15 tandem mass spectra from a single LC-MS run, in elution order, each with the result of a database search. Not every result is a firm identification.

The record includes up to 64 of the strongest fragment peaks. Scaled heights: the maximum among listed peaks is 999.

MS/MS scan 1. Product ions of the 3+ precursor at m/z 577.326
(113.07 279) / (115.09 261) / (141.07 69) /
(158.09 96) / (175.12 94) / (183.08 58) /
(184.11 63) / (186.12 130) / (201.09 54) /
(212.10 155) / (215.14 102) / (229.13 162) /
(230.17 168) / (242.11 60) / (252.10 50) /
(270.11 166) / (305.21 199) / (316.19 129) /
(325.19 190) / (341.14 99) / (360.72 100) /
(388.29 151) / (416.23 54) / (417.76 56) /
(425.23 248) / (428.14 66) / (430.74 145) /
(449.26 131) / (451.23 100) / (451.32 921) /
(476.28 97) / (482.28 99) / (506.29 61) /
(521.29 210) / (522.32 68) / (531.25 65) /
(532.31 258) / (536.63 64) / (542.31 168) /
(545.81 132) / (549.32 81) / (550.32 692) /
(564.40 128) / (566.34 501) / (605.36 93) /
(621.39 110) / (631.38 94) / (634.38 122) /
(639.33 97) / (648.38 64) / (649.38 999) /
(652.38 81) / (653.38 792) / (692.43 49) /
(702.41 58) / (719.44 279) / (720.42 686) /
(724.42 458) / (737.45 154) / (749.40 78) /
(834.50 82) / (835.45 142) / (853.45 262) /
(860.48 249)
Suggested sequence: [+304.2071]-GSTVAREASDK[+304.2071] as its M+1 isotope - 90%
Neutral mass: 1728.956 Da (M+1 peak)
Residues the ladder does not order: G1-S2
Identified fragments: 451.32: y1+, 566.34: y2+, 653.38: y3+, 724.42: y4+, 853.45: y5+, 449.26: b2+, 550.32: b3+, 649.38: b4+, 720.42: b5+, 549.32: y2-NH3+, 835.45: y5-H2O+, 532.31: b3-H2O+, 702.41: b5-H2O+, 522.32: a3+, 621.39: a4+, 183.08: internal EA-H2O, 201.09: internal EA, 305.21: cleaved tag

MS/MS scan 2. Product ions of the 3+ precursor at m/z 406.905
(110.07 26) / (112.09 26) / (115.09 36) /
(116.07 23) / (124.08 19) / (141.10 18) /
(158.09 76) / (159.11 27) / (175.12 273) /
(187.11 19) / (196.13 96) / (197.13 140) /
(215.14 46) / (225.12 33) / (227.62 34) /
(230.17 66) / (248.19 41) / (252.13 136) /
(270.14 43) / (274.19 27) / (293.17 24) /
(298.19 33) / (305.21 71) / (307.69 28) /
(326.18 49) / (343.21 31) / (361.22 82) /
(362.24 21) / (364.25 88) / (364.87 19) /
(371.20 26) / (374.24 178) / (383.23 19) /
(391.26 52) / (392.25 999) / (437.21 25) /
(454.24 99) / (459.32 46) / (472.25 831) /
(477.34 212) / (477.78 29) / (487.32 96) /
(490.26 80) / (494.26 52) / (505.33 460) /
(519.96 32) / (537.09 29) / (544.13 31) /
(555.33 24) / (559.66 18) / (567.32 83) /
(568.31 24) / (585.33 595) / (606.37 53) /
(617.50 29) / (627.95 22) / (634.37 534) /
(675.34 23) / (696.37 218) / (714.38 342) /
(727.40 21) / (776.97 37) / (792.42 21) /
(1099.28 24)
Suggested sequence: [+304.2071]-SIELES[-18.0106]VR - 50%; [+304.2071]-SIELE[-18.0106]SVR - 40%
Neutral mass: 1217.693 Da
Identified fragments (top candidate): 175.12: y1+, 274.19: y2+, 343.21: y3+, 472.25: y4+, 585.33: y5+, 293.17: y5++, 714.38: y6+, 392.25: b1+, 505.33: b2+, 634.37: b3+, 158.09: y1-NH3+, 326.18: y3-NH3+, 454.24: y4-H2O+, 227.62: y4-H2O++, 567.32: y5-H2O+, 568.31: y5-NH3+, 696.37: y6-H2O+, 487.32: b2-H2O+, 364.25: a1+, 477.34: a2+, 606.37: a3+, 112.09: immonium R-NH3, 305.21: cleaved tag

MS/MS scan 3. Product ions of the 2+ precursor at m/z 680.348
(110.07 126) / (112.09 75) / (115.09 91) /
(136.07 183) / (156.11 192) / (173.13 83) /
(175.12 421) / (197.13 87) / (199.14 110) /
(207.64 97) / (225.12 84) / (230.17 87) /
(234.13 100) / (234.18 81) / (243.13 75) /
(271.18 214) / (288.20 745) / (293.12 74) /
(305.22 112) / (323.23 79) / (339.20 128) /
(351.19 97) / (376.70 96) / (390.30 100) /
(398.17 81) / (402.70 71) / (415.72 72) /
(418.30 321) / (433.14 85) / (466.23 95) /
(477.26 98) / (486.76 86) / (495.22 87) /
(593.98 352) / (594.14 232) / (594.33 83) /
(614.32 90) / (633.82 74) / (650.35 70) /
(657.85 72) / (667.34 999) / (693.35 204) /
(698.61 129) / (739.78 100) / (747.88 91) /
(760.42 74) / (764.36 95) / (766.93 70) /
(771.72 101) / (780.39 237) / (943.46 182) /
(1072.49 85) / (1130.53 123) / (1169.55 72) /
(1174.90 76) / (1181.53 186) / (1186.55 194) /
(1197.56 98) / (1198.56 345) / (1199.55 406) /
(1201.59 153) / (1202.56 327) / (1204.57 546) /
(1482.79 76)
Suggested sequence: [+304.2071]-LC[+57.0215]DSYEIR - 99%
Neutral mass: 1358.681 Da
Residues the ladder does not order: C2-D3
Identified fragments: 175.12: y1+, 288.20: y2+, 667.34: y5+, 418.30: b1+, 693.35: b3+, 780.39: b4+, 943.46: b5+, 1072.49: b6+, 271.18: y2-NH3+, 764.36: y6-H2O+, 390.30: a1+, 112.09: immonium R-NH3, 136.07: immonium Y, 305.22: cleaved tag

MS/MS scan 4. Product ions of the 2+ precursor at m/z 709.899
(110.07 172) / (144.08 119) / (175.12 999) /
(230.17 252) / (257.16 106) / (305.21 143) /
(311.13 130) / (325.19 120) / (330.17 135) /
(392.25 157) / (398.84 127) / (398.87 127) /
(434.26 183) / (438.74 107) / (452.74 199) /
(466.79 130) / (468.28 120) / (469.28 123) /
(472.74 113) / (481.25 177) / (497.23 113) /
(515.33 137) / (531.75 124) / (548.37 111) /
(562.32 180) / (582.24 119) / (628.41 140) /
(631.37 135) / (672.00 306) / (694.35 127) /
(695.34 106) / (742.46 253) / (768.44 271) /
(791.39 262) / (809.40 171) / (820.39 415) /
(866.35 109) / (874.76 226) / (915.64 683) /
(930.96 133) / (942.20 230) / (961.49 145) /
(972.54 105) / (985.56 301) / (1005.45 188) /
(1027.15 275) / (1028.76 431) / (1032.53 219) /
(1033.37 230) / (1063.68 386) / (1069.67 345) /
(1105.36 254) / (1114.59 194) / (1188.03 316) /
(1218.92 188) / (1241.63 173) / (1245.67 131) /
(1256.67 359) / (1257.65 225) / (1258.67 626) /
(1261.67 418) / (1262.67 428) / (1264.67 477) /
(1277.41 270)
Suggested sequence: [+304.2071]-EAGDNLGALVR - 99%
Neutral mass: 1417.783 Da
Specificity: one end was not made by the enzyme
Residues the ladder does not order: A2-G3, L9-V10
Identified fragments: 175.12: y1+, 515.33: y5+, 628.41: y6+, 742.46: y7+, 434.26: b1+, 562.32: b3+, 791.39: b5+, 961.49: b7+, 1032.53: b8+, 257.16: y2-NH3+, 305.21: cleaved tag

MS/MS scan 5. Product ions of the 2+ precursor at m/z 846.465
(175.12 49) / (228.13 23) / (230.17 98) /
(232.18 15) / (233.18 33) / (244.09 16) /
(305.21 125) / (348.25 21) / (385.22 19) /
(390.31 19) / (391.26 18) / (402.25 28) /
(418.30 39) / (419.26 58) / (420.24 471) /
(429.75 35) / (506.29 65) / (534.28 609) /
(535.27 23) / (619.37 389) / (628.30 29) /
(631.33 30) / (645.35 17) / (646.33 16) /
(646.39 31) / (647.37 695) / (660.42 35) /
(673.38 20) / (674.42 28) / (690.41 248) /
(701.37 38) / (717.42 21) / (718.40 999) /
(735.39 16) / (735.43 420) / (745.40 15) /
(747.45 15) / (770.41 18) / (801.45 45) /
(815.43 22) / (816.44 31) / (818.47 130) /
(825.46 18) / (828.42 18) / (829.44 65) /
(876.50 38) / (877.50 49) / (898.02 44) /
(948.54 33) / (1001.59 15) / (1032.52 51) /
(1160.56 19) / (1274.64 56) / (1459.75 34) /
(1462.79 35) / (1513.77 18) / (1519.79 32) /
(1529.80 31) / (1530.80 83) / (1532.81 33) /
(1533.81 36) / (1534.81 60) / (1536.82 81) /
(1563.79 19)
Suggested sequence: no peptide assigned
Neutral mass: 1690.915 Da

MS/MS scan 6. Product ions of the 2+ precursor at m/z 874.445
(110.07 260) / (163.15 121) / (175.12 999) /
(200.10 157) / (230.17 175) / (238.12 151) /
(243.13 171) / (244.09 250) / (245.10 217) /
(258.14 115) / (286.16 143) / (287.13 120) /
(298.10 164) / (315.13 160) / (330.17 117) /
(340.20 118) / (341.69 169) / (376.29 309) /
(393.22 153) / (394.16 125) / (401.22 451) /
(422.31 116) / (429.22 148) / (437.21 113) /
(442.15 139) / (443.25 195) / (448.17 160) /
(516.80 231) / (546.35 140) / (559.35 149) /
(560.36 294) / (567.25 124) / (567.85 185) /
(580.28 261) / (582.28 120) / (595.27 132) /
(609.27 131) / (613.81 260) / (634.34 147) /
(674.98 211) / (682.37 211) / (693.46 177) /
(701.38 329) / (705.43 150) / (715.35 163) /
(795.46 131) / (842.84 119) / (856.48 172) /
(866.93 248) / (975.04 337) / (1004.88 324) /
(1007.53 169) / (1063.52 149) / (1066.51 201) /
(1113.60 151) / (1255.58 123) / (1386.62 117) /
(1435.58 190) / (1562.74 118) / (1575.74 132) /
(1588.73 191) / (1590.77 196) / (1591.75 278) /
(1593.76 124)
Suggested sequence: [+304.2071]-VYDITNEESFAR - 50%
Neutral mass: 1746.875 Da
Identified fragments: 175.12: y1+, 393.22: y3+, 1066.51: y9+, 682.37: b3+, 795.46: b4+, 376.29: a1+

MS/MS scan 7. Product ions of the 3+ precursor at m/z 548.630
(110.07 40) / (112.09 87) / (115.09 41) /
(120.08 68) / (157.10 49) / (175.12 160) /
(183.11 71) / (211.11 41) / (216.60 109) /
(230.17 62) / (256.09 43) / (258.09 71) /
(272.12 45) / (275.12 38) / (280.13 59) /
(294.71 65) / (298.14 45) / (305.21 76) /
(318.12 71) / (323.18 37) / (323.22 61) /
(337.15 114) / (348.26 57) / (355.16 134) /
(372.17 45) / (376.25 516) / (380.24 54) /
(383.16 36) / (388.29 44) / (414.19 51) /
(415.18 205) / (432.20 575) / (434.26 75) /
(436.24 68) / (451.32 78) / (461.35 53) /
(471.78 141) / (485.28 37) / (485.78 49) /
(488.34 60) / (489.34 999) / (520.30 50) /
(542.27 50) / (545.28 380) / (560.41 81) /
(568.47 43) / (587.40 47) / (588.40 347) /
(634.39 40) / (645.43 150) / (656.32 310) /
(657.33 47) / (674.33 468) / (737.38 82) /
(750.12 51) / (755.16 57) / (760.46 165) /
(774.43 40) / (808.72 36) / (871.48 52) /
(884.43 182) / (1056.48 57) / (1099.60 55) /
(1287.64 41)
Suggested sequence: [+304.2071]-ALVGDE[-18.0106]VELPC[+57.0215]R - 90%
Neutral mass: 1642.868 Da
Residues the ladder does not order: P10-C11
Identified fragments: 175.12: y1+, 432.20: y3+, 216.60: y3++, 545.28: y4+, 674.33: y5+, 884.43: y7+, 1056.48: y9+, 376.25: b1+, 489.34: b2+, 588.40: b3+, 645.43: b4+, 760.46: b5+, 871.48: b6+, 1099.60: b8+, 318.12: y2-NH3+, 414.19: y3-H2O+, 415.18: y3-NH3+, 656.32: y5-H2O+, 348.26: a1+, 461.35: a2+, 560.41: a3+, 183.11: internal E[-18.0106]V-CO, 211.11: internal E[-18.0106]V, 258.09: internal PC[+57.0215], 272.12: internal VGD, 383.16: internal VGDE[-18.0106], 112.09: immonium R-NH3, 305.21: cleaved tag

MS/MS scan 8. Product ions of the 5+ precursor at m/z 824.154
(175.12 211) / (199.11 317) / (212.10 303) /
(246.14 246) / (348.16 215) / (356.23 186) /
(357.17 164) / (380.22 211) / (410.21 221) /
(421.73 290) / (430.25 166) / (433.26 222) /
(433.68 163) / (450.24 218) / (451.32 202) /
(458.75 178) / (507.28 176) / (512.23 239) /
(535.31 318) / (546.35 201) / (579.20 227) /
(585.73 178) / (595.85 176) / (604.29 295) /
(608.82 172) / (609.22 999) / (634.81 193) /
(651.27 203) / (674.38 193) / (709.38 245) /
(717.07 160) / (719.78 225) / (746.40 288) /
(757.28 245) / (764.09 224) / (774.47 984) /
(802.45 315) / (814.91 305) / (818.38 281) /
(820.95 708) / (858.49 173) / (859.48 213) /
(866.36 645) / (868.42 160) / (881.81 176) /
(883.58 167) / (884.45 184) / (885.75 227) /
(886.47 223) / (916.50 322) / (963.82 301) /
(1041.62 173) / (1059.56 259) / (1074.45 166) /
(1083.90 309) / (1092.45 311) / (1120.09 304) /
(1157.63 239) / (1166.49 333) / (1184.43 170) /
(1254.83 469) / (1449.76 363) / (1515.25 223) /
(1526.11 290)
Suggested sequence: [+304.2071]-ETPNLGPYSPC[+57.0215]VLC[+57.0215]AC[+57.0215]NGHSETC[+57.0215]DPETGVC[+57.0215]NC[+57.0215]R as its M+1 isotope - 80%; [+304.2071]-ETPNLGPYSPC[+57.0215]VLC[+57.0215]AC[+57.0215]N[+0.9840]GHSETC[+57.0215]DPETGVC[+57.0215]NC[+57.0215]R - 5%
Neutral mass: 4115.734 Da (M+1 peak)
Identified fragments (top candidate): 175.12: y1+, 609.22: y4+, 866.36: y7+, 433.68: y7++, 1092.45: y9+, 535.31: b2+, 746.40: b4+, 859.48: b5+, 916.50: b6+, 1074.45: y9-H2O+, 348.16: internal PYS

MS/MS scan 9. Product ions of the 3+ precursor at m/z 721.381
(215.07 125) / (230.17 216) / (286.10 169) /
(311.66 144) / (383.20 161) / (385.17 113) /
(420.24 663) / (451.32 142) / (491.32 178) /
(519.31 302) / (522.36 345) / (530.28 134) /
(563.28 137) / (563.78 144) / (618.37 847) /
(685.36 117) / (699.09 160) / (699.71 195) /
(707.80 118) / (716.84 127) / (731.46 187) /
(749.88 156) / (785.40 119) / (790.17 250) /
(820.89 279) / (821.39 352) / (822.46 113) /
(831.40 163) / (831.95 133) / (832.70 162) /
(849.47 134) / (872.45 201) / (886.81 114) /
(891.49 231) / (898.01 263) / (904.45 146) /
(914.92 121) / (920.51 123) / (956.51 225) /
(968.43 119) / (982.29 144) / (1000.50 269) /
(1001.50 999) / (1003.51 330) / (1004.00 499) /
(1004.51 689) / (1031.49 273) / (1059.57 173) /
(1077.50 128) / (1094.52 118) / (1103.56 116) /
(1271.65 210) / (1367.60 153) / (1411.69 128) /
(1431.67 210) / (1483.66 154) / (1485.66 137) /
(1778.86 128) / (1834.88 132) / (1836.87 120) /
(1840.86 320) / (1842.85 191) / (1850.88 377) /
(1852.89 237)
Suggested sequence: [+304.2071]-DVVIC[+57.0215]PDASLEDAK[+304.2071] with a sodium ion in place of a proton (+21.982 Da); the site is not settled - 90%
Neutral mass: 2161.121 Da
Identified fragments: 451.32: y1+, 522.36: y2+, 1059.57: y7+, 530.28: y7++, 1271.65: y9+, 1431.67: y10+, 420.24: b1+, 519.31: b2+, 618.37: b3+, 731.46: b4+, 891.49: b5+, 1103.56: b7+, 491.32: a2+

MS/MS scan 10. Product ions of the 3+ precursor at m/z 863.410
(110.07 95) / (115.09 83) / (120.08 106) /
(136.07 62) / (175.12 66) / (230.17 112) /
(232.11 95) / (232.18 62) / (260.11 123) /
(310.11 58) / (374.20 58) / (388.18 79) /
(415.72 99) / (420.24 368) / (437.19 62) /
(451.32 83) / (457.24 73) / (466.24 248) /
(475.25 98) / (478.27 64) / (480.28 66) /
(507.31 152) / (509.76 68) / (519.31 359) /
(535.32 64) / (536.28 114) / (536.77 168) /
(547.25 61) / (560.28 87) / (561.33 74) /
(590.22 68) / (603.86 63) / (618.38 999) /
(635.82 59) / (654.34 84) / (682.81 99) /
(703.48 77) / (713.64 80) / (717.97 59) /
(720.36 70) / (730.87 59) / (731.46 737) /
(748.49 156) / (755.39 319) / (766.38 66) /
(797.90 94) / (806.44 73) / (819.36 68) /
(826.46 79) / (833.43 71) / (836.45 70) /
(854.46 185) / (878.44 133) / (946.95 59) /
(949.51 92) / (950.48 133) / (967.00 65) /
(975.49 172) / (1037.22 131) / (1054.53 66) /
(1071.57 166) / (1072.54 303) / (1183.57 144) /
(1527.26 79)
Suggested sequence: [+304.2071]-EGYTVC[+57.0215]VDC[+57.0215]QPPAMN[+0.9840]SVSLR - 85%
Neutral mass: 2587.208 Da
Residues the ladder does not order: E1-Y3, C6-Q10, A13-N15, S16-L19
Identified fragments: 175.12: y1+, 561.33: y5+, 878.44: y8+, 975.49: y9+, 1072.54: y10+, 536.77: y10++, 654.34: b3+, 755.39: b4+, 854.46: b5+, 1054.53: y10-H2O+, 1183.57: y11-NH3+, 836.45: b5-H2O+, 826.46: a5+, 136.07: immonium Y

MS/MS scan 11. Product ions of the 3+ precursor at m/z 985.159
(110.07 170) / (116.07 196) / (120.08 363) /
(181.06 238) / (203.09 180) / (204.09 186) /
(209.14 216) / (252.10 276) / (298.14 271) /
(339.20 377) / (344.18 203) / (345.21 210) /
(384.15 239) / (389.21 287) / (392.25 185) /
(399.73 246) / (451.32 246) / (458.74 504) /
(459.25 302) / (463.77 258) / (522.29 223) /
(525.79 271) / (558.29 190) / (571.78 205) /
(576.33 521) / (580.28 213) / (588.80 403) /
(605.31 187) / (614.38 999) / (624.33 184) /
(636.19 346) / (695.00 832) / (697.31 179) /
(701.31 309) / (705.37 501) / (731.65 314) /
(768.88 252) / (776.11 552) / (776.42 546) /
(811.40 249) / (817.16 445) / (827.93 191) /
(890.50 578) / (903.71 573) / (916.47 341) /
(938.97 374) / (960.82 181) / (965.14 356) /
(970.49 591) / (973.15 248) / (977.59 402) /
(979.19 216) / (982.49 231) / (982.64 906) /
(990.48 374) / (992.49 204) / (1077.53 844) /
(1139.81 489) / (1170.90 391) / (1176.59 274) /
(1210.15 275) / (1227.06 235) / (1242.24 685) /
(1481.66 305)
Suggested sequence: [+304.2071]-SPSEARQ[+0.9840]DVDLC[+57.0215]LVSSC[+57.0215]EYK[+304.2071] as its M+1 isotope - 55%; [+304.2071]-SPSEARQDVDLC[+57.0215]LVSSC[+57.0215]EYK[+304.2071] as its M+2 isotope - 15%
Neutral mass: 2952.455 Da (M+1 peak)
Identified fragments (top candidate): 451.32: y1+, 614.38: y2+, 990.48: y5+, 1077.53: y6+, 392.25: b1+, 576.33: b3+, 705.37: b4+, 776.42: b5+, 1176.59: b8+, 588.80: b8++, 580.28: b8-NH3++

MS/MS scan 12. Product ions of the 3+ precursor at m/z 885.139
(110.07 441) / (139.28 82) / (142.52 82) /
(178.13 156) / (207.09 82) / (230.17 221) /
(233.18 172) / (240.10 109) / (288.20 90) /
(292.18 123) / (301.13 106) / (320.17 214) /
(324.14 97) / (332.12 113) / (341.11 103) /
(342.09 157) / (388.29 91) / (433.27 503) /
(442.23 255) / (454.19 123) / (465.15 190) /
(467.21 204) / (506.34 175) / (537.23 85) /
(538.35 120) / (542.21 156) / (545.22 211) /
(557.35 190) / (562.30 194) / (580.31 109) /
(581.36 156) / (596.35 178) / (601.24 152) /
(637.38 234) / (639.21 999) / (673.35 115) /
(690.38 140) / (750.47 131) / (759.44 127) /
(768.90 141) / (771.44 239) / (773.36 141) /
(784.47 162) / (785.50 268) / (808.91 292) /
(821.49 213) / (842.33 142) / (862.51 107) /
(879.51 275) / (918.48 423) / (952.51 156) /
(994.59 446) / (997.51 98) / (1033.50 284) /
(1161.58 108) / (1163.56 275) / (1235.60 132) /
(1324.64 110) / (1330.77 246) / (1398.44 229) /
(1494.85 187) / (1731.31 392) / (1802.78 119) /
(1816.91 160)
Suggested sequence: [+304.2071]-QEQIDN[+0.9840]QYHSLLELGEK[+304.2071] - 95%
Neutral mass: 2652.395 Da
Residues the ladder does not order: E2-Q3, I4-D5, H9-L12, G15-K17
Identified fragments: 637.38: y3+, 750.47: y4+, 879.51: y5+, 433.27: b1+, 690.38: b3+, 918.48: b5+, 1033.50: b6+, 1161.58: b7+, 1324.64: b8+, 673.35: b3-NH3+, 110.07: immonium H

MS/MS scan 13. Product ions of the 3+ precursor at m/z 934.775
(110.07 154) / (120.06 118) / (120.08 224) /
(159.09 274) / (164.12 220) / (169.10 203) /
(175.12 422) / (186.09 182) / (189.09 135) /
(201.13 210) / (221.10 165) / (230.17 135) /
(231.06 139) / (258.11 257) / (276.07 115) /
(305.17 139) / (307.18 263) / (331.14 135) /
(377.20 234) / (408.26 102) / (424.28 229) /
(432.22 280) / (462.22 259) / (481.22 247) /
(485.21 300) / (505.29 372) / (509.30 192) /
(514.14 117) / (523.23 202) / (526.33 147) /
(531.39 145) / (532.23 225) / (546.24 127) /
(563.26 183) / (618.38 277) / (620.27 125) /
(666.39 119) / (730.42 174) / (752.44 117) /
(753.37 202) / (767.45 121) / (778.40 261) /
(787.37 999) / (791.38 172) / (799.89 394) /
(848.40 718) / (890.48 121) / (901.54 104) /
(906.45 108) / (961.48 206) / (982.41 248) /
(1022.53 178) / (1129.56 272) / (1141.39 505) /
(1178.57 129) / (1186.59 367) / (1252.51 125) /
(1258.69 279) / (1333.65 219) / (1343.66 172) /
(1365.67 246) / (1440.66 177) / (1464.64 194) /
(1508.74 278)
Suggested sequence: [+304.2071]-FGRELGDDC[+57.0215]N[+0.9840]FGPALGEVGEAMR - 85%
Neutral mass: 2801.303 Da
Residues the ladder does not order: F1-G2, R3-N10, P13-A14, E17-V18, G19-E20, A21-M22
Identified fragments: 175.12: y1+, 377.20: y3+, 563.26: y5+, 791.38: y7+, 848.40: y8+, 961.48: y9+, 1129.56: y11+, 1186.59: y12+, 1333.65: y13+, 509.30: b2+, 546.24: y5-NH3+, 424.28: a1+, 258.11: internal GEA, 120.08: immonium F

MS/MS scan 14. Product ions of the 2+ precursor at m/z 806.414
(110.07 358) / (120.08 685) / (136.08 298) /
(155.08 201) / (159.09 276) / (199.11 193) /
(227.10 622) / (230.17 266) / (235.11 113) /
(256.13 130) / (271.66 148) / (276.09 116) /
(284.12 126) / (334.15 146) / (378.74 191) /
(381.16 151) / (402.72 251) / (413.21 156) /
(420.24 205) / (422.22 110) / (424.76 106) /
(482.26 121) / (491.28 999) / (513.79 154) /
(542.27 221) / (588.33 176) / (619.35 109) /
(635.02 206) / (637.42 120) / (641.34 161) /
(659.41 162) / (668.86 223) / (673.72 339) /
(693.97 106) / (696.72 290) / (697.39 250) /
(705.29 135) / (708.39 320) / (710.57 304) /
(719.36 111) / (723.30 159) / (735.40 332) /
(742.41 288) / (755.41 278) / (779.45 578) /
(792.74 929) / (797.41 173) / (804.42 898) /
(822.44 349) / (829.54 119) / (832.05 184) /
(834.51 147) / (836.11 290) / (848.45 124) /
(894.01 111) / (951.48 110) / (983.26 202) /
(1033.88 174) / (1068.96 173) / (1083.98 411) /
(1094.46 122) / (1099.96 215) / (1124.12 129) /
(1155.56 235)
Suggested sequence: [+304.2071]-ADPFSFEGPEIV - 70%
Neutral mass: 1610.813 Da
Identified fragments: 491.28: b2+, 588.33: b3+, 735.40: b4+, 1155.56: b8+, 804.42: b5-H2O+, 951.48: b6-H2O+, 797.41: precursor-H2O++, 284.12: internal EGP, 120.08: immonium F

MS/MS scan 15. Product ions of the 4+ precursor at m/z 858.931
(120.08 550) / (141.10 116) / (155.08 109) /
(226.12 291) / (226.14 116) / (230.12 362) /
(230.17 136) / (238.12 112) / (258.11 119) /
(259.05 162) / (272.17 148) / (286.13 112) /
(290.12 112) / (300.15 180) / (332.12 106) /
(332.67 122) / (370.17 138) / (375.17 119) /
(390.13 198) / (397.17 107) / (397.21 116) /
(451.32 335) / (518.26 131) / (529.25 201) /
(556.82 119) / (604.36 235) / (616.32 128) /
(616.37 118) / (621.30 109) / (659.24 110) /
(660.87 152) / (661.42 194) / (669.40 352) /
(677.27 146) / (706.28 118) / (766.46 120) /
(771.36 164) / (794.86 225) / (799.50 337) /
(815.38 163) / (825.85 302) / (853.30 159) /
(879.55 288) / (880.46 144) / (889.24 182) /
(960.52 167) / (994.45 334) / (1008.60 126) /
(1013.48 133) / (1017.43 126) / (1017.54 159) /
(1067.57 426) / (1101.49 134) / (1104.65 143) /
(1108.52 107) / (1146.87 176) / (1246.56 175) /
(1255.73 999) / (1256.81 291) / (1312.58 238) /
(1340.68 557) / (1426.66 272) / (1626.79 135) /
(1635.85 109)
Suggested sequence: [+304.2071]-ELGDDC[+57.0215]N[+0.9840]FGPALGEVGEAMRELSEVK[+304.2071] as its M+1 isotope - 35%; [+304.2071]-ELGDDC[+57.0215]NFGPALGEVGEAMRELSEVK[+304.2071] as its M+2 isotope - 25%
Neutral mass: 3431.695 Da (M+1 peak)
Identified fragments (top candidate): 451.32: y1+, 766.46: y4+, 879.55: y5+, 1008.60: y6+, 604.36: b3+, 994.45: b6+, 661.42: y3-H2O+, 120.08: immonium F

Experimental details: The sample under study is from Homo sapiens. The sample: run type: fraction series; material: spinal cord tissue; extract: high-pH reversed-phase peptide fraction; fraction: 58. The sample was digested using trypsin. Peptides were fragmented with HCD and the spectra were recorded on Orbitrap Astral.